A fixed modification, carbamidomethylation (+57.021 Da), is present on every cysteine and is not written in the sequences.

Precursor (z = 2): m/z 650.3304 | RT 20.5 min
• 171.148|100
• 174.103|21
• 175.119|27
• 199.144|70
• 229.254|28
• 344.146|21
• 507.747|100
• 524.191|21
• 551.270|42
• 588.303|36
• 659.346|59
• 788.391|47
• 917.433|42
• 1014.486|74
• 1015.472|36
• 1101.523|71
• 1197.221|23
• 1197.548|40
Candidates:
1. VVSPEEANEAVR [near certain]
Modifications: none | Theoretical neutral mass: 1298.6466 Da | Mass error: -0.3 ppm | Bond coverage: 6 of 11 | Neutral mass: 1298.646 Da | Order not fixed by the main ion series: A7-V11
Interpreted peaks: [(171.15, "a2"), (507.75, "y9++"), (1014.49, "y9"), (1101.52, "y10"), (199.14, "b2"), (659.35, "y6"), (788.39, "y7"), (917.43, "y8"), (175.12, "y1")]

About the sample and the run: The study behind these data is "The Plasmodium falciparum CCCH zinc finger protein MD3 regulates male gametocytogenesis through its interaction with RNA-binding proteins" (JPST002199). Recorded for this sample: organism: Plasmodium falciparum. Protease: trypsin. Fragmentation type: HCD.